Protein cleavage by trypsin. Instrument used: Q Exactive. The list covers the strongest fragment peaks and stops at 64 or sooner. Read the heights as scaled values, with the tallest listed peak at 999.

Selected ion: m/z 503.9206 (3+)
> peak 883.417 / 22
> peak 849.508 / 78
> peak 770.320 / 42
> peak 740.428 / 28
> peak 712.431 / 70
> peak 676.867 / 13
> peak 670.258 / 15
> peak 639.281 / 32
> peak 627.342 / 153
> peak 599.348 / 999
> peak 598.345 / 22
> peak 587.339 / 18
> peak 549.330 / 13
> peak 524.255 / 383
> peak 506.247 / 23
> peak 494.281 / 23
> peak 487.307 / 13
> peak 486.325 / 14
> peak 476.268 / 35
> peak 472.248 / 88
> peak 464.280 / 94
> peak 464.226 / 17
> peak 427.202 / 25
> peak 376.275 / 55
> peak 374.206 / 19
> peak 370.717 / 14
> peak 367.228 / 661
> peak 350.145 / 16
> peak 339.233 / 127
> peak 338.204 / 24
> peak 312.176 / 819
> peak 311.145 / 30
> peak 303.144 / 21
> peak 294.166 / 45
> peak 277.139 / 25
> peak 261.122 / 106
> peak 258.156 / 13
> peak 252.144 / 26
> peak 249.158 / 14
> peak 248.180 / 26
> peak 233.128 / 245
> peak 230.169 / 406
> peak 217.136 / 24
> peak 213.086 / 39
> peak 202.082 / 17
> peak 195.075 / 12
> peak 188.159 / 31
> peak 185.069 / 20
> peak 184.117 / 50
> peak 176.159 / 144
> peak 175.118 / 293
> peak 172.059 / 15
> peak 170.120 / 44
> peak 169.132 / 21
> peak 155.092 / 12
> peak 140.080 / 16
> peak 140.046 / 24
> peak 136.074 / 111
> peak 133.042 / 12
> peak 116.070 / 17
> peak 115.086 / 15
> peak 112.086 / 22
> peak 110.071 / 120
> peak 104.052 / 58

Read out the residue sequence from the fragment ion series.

The 3+ precursor at m/z 503.9206 corresponds to a neutral mass of 1508.740 Da.

The y ions, taken from the C-terminus, build up from water plus a proton (19.018):
y1 175.118: +156.100 = R
y2 312.176: +137.058 = H
y3 427.202: +115.026 = D
y4 524.255: +97.053 = P
y5 639.281: +115.026 = D
y6 770.320: +131.039 = M
Step from the last y ion to MH+: 739.43 = a gap that this step does not resolve

We read the b series from the N-terminus, starting from a proton (1.007):
b1 367.228: +366.221 = H with the terminal +229.16
b2 464.280: +97.052 = P
b3 627.342: +163.062 = Y
b4 740.428: +113.086 = L/I

The peptide in the match is (+229.16)-HPYIMDPDHR, at 1508.740 Da by calculation. The masses do not tell L from I, so that choice is not read from the ladders.

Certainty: 0.99
Labelled peaks: 175.118 y1, 312.176 y2, 427.202 y3, 524.255 y4, 639.281 y5, 770.320 y6, 367.228 b1, 184.117 b1(2+), 464.280 b2, 627.342 b3, 740.428 b4, 370.717 b4(2+), 294.166 y2-18, 506.247 y4-18, 339.233 a1, 599.348 a3, 712.431 a4, 213.086 internal-DP, 233.128 internal-PY-28, 261.122 internal-PY, 350.145 internal-PDH, 374.206 internal-PYI, 104.052 imm. M, 110.071 imm. H, 112.086 imm. R-17, 136.074 imm. Y, 230.169 whole tag